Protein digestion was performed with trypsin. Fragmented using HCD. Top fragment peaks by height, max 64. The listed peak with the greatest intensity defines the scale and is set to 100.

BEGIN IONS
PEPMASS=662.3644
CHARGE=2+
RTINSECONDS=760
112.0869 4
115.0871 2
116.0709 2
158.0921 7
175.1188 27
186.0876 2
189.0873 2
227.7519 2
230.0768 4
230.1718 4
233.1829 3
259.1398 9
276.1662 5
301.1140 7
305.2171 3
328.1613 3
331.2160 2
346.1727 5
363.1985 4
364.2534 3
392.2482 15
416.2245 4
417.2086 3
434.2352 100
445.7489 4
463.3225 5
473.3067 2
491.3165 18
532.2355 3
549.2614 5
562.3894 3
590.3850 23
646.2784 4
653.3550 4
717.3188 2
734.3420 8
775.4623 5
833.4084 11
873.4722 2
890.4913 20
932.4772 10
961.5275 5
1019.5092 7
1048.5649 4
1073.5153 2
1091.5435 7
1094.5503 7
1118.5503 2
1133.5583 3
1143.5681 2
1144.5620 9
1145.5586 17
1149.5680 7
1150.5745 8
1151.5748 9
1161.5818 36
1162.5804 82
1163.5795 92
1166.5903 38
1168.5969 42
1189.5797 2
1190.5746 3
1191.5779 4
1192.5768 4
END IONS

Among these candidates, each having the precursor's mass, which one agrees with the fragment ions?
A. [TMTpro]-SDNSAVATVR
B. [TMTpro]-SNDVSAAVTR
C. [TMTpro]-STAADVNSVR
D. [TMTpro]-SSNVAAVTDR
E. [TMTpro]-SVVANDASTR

(E)

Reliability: 0.99
Fragment annotation:
175.1188 y1
276.1662 y2
363.1985 y3
434.2352 y4
549.2614 y5
734.3420 y7
833.4084 y8
417.2086 y8^2
932.4772 y9
392.2482 b1
491.3165 b2
590.3850 b3
775.4623 b5
890.4913 b6
961.5275 b7
1048.5649 b8
158.0921 y1-NH3
259.1398 y2-NH3
346.1727 y3-NH3
416.2245 y4-H2O
532.2355 y5-NH3
646.2784 y6-NH3
717.3188 y7-NH3
473.3067 b2-H2O
364.2534 a1
463.3225 a2
562.3894 a3
653.3550 p-H2O^2
186.0876 internal AN
189.0873 internal ST
230.0768 internal ND
301.1140 internal AND
112.0869 imm. R-NH3